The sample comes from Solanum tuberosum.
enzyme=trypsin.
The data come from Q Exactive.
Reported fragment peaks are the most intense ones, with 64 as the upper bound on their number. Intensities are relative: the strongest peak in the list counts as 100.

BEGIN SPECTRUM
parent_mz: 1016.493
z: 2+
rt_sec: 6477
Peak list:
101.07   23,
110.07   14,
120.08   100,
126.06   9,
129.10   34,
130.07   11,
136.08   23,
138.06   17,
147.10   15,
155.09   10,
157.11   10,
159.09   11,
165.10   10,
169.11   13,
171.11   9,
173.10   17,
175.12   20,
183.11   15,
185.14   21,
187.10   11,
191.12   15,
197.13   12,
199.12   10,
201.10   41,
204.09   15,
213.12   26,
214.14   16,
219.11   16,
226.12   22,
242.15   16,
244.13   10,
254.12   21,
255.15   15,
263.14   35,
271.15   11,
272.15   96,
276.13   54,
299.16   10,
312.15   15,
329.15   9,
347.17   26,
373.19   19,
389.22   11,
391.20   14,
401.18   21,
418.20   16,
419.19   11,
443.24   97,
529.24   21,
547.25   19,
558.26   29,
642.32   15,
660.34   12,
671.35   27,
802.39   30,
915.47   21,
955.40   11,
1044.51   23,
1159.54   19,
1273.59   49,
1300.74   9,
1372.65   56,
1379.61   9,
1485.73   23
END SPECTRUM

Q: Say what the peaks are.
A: 175.12 is y1; 443.24 is y4; 558.26 is y5; 671.35 is y6; 802.39 is y7; 915.47 is y8; 1044.51 is y9; 1159.54 is y10; 1273.59 is y11; 1372.65 is y12; 1485.73 is y13; 547.25 is b5; 660.34 is b6; 255.15 is y2-NH3; 401.18 is b4-H2O; 529.24 is b5-H2O; 642.32 is b6-H2O; 244.13 is a3; 191.12 is internal AF-CO; 219.11 is internal AF; 276.13 is internal FQ; 347.17 is internal AFQ; 389.22 is internal FQI; 120.08 is immonium F

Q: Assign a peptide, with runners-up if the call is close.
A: EAAFQIVNDELMLDGNPR
Confidence in the match: almost certain, 99%
Alternatives: n/a